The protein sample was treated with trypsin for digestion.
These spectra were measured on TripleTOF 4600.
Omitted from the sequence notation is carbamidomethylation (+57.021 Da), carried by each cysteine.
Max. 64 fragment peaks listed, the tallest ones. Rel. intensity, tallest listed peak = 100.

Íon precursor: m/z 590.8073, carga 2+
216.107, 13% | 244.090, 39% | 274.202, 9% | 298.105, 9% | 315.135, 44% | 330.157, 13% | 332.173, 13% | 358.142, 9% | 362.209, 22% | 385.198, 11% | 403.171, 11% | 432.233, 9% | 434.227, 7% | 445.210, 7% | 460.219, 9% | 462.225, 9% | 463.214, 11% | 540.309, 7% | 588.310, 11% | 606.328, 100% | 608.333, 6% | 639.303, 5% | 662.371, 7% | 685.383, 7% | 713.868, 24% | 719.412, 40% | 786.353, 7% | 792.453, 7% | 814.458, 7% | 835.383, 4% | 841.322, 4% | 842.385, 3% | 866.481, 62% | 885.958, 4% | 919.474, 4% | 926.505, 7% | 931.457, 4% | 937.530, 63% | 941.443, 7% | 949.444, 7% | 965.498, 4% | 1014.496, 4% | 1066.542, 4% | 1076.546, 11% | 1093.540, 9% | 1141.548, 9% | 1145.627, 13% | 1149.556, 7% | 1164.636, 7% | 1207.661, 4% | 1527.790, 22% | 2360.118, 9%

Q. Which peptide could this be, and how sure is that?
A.
* NEAFLPFSAGK	99%

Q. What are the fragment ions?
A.
244.090: b2+
298.105: b3-NH3+
315.135: b3+
362.209: y4+
460.219: int. PFSAG
588.310: y6-H2O+
606.328: y6+
719.412: y7+
866.481: y8+
937.530: y9+
1066.542: y10+

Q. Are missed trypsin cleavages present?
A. None present.